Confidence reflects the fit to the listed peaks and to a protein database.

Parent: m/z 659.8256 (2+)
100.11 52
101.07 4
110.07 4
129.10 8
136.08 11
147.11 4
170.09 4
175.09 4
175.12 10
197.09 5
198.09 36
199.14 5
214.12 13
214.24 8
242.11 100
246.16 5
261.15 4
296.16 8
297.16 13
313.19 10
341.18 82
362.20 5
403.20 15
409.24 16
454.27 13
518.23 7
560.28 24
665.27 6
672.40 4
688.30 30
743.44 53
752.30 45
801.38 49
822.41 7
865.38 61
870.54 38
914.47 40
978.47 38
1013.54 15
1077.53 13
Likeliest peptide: [Delta:H(2)C(2)]-SQVIVM[Oxidation]DANGSR
Conf.: 0.35
Observed mass: 1317.637 Da
Marked peaks: immonium Q at 101.07; y1 at 175.12; a2 at 214.12; b2 at 242.11; a3 at 313.19; b3 at 341.18; b4 at 454.27; y8-CH4SO at 801.38; y8 at 865.38; y9-CH4SO at 914.47; y9 at 978.47; y10-CH4SO at 1013.54; y10 at 1077.53

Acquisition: The biological material was derived from Nicotiana benthamiana. Sample conditions: material: leaf; extract: streptavidin-enriched biotinylated proteins; treatment: biotin labelling; method: Q Exactive HF, top7; pooled peak list. Digestion protease: trypsin. Fragment peaks have been charge-reduced to 1+ wherever their charge could be determined.